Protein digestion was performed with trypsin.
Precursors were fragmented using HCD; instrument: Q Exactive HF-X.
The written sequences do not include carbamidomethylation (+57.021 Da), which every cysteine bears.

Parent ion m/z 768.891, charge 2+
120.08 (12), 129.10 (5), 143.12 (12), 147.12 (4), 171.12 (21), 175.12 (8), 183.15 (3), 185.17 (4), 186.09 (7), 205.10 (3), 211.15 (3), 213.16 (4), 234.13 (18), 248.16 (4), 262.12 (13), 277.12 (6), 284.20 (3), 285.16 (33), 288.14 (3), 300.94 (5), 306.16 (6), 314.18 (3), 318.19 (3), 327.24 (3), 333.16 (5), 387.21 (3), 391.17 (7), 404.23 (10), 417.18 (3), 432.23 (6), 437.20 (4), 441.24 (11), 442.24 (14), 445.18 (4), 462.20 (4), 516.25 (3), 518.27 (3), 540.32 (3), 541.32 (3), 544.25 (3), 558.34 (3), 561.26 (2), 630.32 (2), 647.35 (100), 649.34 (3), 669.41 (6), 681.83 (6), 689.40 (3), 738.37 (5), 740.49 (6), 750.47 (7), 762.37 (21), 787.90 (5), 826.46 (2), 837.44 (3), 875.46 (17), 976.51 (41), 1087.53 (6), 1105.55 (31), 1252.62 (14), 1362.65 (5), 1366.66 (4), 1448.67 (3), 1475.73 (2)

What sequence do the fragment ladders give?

Precursor m/z = 768.891, charge = 2+, neutral mass = 1535.767 Da.

y ions in order from the C-terminus, measured from water plus a proton (19.018):
y1 175.12: +156.10 = R
y2 306.16: +131.04 = M
y3 437.20: +131.04 = M
y5 647.35: +210.15 = a gap consistent with L/I + P
y6 762.37: +115.02 = D
y7 875.46: +113.09 = L/I
y8 976.51: +101.05 = T
y9 1105.55: +129.04 = E
y10 1252.62: +147.07 = F
y11 1366.66: +114.04 = N
Gap from the last y ion to MH+: 170.11 = a gap consistent with A + V, or G + L/I

b-ion ladder, read starting at the N-terminus, from a single proton (1.007):
b2 171.12: +170.11 = a gap consistent with A + V, or G + L/I
b3 285.16: +114.04 = N
b4 432.23: +147.07 = F
b? 1362.65: +930.42 = residues not identified by this step
Beyond the last b ion, up to the whole peptide (MH+, less water): 156.11 = R

Together the steps give [170.11]NFETLD[210.15]MMR, with each open stretch written as its mass. L is written for L/I.

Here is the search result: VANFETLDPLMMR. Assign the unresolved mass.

VA accounts for the 170.11 gap (calc. 170.106).
PL accounts for the 210.15 gap (calc. 210.137).
Its calculated mass is 1535.748 Da, and the precursor gives 1535.767.

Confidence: 99%
Identified fragments:
ion	m/z
y1	175.12
y2	306.16
y3	437.20
y5	647.35
y6	762.37
y7	875.46
y8	976.51
y9	1105.55
y10	1252.62
y11	1366.66
b2	171.12
b3	285.16
b4	432.23
b12	1362.65
y5-NH3	630.32
y9-H2O	1087.53
b5-NH3	544.25
a2	143.12
a4	404.23
int(PL-CO)	183.15
int(AN)	186.09
int(PL)	211.15
int(NF-CO)	234.13
int(NF)	262.12
int(FE)	277.12
int(ANF)	333.16
int(NFE)	391.17
int(ANFE)	462.20
Imm-F	120.08